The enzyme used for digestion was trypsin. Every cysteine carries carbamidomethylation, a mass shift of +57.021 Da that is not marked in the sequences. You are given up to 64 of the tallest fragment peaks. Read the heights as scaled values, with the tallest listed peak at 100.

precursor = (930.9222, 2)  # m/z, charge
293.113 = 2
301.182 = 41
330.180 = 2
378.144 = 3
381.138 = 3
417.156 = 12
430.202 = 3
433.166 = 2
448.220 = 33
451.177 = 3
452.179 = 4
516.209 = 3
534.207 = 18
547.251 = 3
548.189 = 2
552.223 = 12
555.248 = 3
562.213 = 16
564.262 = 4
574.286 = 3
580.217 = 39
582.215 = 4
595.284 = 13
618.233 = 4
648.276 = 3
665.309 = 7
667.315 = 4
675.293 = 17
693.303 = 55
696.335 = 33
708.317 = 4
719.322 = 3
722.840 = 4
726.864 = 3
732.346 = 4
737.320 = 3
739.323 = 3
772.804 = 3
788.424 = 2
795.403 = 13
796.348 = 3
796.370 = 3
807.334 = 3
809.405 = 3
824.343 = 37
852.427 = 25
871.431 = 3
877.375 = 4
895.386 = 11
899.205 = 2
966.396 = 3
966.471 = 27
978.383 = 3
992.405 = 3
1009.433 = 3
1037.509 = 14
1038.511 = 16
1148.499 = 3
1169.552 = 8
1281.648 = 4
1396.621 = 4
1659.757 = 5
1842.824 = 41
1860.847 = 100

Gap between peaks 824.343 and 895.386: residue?
Taking the difference yields 71.043, in agreement with alanine (A), residue mass 71.037.

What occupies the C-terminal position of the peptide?
Lysine, symbol K.

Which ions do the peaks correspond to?
y3+ at 301.182, y4+ at 448.220, y5+ at 595.284, y6+ at 696.335, y7+ at 795.403, y8+ at 852.427, y9+ at 966.471, y10+ at 1037.509, y12+ at 1281.648, y13++ at 722.840, b4+ at 417.156, b5+ at 580.217, b6+ at 693.303, b7+ at 824.343, b8+ at 895.386, b9+ at 1009.433, y8-CH4SO+ at 788.424, b5-H2O+ at 562.213, b6-H2O+ at 675.293, b8-H2O+ at 877.375, b9-NH3+ at 992.405, b11-NH3+ at 1148.499, b13-NH3+ at 1396.621, a5+ at 552.223, a6+ at 665.309, a7+ at 796.348, precursor+ at 1860.847, int(ATDY) at 451.177, y10+ M+1 at 1038.511

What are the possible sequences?
* EATDYLMANGVTFM[+15.9949]PGK - 99%

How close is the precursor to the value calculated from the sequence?
From the calculated m/z, 930.9290, an error of -7.3 ppm follows.

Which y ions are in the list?
y3, y4, y5, y6, y7, y8, y9, y10, y12 and y13.